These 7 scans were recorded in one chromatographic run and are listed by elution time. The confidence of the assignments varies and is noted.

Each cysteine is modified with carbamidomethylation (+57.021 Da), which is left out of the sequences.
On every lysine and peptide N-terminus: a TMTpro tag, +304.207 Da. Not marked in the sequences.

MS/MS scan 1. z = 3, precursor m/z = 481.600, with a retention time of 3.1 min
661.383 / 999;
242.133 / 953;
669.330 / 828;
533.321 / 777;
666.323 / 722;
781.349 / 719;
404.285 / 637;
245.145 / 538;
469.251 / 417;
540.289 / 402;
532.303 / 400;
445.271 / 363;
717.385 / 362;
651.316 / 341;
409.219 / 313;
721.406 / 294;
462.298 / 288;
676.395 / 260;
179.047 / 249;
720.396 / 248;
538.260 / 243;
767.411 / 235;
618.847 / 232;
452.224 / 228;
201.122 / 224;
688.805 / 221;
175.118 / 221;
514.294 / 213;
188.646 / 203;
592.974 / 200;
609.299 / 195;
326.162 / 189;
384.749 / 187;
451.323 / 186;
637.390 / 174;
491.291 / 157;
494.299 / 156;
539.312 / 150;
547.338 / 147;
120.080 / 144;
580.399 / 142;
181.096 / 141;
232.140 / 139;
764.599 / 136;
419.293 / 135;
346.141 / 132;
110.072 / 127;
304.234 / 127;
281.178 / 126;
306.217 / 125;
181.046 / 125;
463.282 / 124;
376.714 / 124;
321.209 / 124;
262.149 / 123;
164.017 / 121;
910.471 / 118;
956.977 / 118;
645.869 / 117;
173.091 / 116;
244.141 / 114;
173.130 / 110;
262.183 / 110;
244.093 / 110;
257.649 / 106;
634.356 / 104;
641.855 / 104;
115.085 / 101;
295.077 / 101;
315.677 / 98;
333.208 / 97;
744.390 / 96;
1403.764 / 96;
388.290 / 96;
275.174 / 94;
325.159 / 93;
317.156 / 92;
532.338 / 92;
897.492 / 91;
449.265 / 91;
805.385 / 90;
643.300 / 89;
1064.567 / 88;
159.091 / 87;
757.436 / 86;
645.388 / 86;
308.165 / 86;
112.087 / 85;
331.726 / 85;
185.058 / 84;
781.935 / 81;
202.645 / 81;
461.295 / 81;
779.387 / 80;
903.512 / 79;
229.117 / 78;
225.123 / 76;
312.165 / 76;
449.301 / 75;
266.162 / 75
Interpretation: VEQIEAGT(-h2o)PGR (fairly high)
Calculated mass: 1441.7850 Da
Intensity explained: 28%
Protein: Thioredoxin reductase 1, cytoplasmic (TXNRD1, Q16881)
Fragment ions: 175.12 y1; 232.14 y2; 469.25 y5; 540.29 y6; 669.33 y7; 910.47 y9; 404.29 b1; 533.32 b2; 661.38 b3; 903.51 b5; 312.17 y3-NH3; 452.22 y5-NH3; 651.32 y7-H2O; 326.16 y7-H2O++; 757.44 b4-NH3; 112.09 immonium R-NH3

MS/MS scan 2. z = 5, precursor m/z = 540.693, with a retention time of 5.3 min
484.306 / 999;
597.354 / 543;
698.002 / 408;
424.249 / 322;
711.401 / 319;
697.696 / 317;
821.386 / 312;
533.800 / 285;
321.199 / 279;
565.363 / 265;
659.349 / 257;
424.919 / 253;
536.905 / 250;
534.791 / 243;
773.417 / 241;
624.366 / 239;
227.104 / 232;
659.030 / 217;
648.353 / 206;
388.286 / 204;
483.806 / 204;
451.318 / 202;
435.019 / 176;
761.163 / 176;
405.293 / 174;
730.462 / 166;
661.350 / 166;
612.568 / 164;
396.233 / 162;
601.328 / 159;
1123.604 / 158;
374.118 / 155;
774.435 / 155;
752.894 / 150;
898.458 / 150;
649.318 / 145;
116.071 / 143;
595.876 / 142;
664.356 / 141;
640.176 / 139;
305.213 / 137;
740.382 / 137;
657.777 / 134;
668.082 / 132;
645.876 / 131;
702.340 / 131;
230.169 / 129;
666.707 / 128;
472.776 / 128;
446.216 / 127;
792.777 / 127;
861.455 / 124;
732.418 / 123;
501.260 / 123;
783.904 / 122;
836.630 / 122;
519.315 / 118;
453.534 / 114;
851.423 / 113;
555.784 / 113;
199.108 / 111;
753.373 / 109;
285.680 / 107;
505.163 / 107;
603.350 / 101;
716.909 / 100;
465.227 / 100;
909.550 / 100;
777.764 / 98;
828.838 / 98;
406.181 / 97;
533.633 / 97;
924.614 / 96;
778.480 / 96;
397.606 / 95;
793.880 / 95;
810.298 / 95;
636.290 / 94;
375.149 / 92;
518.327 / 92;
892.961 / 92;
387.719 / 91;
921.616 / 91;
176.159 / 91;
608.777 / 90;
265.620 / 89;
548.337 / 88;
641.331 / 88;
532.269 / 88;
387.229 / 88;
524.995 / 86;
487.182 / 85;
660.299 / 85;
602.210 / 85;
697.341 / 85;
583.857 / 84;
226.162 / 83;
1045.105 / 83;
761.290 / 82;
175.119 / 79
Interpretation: ETKPEPMEEDLPENK picked at isotope +1 (high)
Calculated mass: 2697.4353 Da
Intensity explained: 23%
Protein: Stress-induced-phosphoprotein 1 (STIP1, P31948)
Fragment ions: 451.32 y1; 226.16 y1++; 565.36 y2; 396.23 y4++; 753.37 y10++; 484.31 b3++; 597.35 b5++; 645.88 b6++; 711.40 b7++; 548.34 y2-NH3; 774.44 y4-NH3; 387.23 y4-H2O++; 387.72 y4-NH3++; 374.12 int(EED); 487.18 int(EPME); 602.21 int(PMEED); 305.21 tag ion

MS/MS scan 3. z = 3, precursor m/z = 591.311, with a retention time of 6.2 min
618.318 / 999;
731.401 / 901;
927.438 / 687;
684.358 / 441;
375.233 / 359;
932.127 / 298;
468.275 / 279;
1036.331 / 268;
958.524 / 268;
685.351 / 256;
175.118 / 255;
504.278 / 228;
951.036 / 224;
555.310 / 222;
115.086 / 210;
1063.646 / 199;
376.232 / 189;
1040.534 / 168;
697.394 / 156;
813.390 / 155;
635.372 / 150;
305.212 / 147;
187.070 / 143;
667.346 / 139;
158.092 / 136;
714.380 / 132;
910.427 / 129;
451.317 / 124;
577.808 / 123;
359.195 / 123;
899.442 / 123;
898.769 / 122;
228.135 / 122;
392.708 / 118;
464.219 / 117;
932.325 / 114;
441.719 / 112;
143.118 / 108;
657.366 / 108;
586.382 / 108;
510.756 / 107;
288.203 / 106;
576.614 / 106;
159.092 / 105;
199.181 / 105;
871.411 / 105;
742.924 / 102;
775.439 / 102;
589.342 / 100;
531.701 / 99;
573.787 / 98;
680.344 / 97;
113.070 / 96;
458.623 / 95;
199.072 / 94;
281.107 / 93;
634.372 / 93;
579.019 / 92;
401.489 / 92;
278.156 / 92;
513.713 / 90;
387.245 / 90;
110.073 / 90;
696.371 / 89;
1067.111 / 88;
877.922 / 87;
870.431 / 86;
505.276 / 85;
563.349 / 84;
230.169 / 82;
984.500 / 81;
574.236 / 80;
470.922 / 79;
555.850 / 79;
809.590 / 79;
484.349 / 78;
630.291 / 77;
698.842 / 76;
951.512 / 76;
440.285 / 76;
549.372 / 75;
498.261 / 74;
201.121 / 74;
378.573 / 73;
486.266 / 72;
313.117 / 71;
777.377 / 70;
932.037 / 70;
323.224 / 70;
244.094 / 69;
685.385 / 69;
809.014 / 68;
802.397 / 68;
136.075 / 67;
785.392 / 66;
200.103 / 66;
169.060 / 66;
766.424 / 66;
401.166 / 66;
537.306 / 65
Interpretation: YSEEGGLINESLR picked at isotope +1 (high)
Calculated mass: 1769.9120 Da
Intensity explained: 44%
Protein: Transient receptor potential cation channel subfamily M member 3 (TRPM3, Q9HCF6)
Fragment ions: 175.12 y1; 288.20 y2; 375.23 y3; 504.28 y4; 618.32 y5; 731.40 y6; 958.52 y9; 468.28 b1; 555.31 b2; 684.36 b3; 813.39 b4; 870.43 b5; 927.44 b6; 1040.53 b7; 158.09 y1-NH3; 486.27 y4-H2O; 714.38 y6-NH3; 537.31 b2-H2O; 440.29 a1; 785.39 a4; 899.44 a6; 228.14 int(GGL); 244.09 int(EGG); 136.08 immonium Y; 305.21 tag ion

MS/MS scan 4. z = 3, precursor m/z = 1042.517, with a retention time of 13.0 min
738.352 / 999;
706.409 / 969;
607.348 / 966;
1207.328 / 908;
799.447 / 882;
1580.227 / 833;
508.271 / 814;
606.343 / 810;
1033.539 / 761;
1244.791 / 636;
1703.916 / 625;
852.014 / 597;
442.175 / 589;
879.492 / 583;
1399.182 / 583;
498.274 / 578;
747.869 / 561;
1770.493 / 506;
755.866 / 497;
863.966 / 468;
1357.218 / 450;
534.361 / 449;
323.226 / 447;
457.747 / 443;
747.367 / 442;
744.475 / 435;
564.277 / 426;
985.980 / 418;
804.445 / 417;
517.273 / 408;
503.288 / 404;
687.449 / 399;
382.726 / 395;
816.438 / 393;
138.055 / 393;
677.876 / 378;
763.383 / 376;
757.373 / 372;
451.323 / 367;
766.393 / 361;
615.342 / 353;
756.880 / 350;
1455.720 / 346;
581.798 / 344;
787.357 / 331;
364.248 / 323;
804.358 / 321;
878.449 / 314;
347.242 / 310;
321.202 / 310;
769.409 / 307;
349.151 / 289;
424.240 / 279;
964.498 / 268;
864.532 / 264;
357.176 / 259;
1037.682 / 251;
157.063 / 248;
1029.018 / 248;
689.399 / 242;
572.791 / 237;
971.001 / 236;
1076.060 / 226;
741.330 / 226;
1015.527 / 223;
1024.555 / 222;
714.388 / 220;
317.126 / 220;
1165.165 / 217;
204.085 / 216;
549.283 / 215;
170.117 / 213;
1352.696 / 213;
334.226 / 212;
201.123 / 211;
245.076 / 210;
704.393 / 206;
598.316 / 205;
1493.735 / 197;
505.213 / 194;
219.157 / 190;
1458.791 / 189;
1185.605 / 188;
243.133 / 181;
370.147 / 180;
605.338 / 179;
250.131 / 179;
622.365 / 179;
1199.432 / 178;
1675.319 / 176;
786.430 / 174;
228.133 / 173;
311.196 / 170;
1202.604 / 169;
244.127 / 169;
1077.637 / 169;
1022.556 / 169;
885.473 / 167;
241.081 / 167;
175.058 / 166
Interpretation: SVDPTQTEYQGMIEIVEEGDM(ox)K picked at isotope +2 (very low) or SVDPTQTEYQGM(ox)IEIVEEGDMK picked at isotope +2 (very low)
Fragment ions (top candidate): 451.32 y1; 564.28 y7++; 606.34 b3; 804.45 b5; 1033.54 b7; 534.36 y2-CH4SO; 706.41 y4-CH4SO; 964.50 y6-CH4SO; 786.43 b5-H2O; 1015.53 b7-H2O; 1493.74 b11-NH3; 364.25 a1; 607.35 b3 iso1

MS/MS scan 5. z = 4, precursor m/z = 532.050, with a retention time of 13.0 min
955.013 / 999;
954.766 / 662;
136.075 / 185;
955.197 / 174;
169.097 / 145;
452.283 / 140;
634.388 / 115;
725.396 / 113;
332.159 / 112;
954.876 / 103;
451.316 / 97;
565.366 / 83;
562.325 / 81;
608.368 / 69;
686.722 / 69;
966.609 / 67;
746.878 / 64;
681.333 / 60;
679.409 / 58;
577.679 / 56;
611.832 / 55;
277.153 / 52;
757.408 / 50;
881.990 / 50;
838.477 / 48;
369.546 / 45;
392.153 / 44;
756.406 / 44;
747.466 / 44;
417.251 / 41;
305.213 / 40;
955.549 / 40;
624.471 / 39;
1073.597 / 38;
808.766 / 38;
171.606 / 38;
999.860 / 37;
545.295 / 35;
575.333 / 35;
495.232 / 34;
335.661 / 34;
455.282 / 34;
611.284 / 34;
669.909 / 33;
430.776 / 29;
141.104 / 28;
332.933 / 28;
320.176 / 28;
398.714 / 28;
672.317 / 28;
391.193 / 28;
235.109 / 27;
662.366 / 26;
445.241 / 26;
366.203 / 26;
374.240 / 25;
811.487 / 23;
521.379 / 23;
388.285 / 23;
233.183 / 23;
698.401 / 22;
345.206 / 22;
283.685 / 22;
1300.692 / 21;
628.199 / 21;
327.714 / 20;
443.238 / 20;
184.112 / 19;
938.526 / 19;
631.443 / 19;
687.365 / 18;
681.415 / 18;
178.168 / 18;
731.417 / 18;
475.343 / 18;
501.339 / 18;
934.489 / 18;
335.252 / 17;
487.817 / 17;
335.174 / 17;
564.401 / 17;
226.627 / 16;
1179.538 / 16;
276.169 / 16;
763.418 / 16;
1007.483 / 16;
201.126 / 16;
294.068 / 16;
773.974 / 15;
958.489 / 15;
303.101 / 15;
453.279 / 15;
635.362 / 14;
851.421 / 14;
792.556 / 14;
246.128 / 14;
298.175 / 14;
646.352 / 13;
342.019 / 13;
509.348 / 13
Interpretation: FICIYPAYLNNK picked at isotope +1 (high)
Calculated mass: 2123.1735 Da
Intensity explained: 16%
Protein: Signal recognition particle 19 kDa protein (SRP19, P09132)
Fragment ions: 451.32 y1; 679.41 y3; 955.55 y5; 562.33 y7++; 452.28 b1; 565.37 b2; 725.40 b3; 838.48 b4; 938.53 y5-NH3; 136.08 immonium Y; 305.21 tag ion

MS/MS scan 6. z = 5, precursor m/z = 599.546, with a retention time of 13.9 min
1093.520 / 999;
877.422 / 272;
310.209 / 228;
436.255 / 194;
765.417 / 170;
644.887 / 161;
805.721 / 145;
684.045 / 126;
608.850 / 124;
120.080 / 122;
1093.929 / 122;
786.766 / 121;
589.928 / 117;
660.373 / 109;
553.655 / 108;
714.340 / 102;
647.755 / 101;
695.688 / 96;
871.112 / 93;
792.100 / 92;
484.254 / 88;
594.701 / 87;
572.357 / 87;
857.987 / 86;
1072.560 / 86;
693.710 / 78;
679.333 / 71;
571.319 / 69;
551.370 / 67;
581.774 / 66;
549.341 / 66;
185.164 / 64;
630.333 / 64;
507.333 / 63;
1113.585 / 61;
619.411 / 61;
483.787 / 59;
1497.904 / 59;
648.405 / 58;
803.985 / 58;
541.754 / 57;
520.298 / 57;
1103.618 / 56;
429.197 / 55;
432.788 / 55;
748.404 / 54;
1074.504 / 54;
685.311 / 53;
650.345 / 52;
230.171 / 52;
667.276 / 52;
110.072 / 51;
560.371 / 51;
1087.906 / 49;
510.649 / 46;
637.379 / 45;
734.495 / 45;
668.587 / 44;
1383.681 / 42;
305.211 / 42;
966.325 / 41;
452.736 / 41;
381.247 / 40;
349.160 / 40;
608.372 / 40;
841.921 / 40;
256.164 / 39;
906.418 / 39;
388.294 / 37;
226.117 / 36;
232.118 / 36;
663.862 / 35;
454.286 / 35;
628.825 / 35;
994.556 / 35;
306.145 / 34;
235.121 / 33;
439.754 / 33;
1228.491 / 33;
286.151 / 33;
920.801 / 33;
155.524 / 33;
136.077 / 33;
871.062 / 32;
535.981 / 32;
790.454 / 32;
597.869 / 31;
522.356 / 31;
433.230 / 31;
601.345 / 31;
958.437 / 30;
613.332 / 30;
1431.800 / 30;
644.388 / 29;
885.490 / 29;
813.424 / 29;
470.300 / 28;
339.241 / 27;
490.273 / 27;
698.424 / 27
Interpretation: MLVLVLGDLHIPHRCN(deam)SLPAK picked at isotope +1 (very low)
Fragment ions: 522.36 y2; 619.41 y3; 310.21 y3++; 436.26 b1; 549.34 b2; 648.41 b3; 698.42 b10++; 792.10 b18+++; 110.07 immonium H

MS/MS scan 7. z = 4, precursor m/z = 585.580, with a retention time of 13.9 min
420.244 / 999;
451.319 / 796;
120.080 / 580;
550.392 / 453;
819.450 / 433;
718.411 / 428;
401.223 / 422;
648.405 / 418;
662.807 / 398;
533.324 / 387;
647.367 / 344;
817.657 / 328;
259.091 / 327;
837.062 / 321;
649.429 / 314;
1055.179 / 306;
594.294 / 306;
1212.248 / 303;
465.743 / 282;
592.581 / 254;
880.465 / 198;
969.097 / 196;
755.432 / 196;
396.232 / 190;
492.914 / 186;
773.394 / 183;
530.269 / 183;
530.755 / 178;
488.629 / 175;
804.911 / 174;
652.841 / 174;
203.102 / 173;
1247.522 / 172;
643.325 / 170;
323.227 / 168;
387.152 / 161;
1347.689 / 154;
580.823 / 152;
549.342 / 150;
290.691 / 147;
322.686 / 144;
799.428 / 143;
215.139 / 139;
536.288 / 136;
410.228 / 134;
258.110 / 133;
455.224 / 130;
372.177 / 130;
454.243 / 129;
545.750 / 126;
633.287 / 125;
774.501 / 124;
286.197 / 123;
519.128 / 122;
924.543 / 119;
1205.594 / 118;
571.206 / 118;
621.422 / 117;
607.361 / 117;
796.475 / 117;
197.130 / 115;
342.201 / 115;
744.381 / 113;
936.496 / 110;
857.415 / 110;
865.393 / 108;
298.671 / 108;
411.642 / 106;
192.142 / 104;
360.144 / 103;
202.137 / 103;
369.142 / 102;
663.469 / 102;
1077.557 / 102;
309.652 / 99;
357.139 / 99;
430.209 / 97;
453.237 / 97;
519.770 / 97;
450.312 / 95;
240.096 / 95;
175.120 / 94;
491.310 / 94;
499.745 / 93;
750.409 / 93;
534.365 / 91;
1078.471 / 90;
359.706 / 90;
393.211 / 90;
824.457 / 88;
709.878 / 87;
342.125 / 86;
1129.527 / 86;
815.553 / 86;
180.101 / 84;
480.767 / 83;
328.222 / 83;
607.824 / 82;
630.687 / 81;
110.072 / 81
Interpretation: DINATEEQVLEEIVK picked at isotope +1 (high)
Calculated mass: 2337.2925 Da
Intensity explained: 27%
Protein: Acyl-CoA synthetase short-chain family member 3, mitochondrial (ACSS3, Q9H6R3)
Fragment ions: 451.32 y1; 550.39 y2; 663.47 y3; 420.24 b1; 533.32 b2; 647.37 b3; 718.41 b4; 819.45 b5; 1077.56 b7; 1205.59 b8; 774.50 y4-H2O; 580.82 precursor-H2O++++; 342.20 int(VLE); 369.14 int(EEQ-H2O); 372.18 int(LEE); 387.15 int(EEQ)

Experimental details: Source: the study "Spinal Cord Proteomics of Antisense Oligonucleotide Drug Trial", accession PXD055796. The sample derives from Homo sapiens. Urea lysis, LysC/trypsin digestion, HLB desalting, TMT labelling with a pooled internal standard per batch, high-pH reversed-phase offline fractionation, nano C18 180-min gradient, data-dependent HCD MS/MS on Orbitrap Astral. Digestion enzyme: trypsin. MS/MS on Orbitrap Astral, fragmentation by HCD.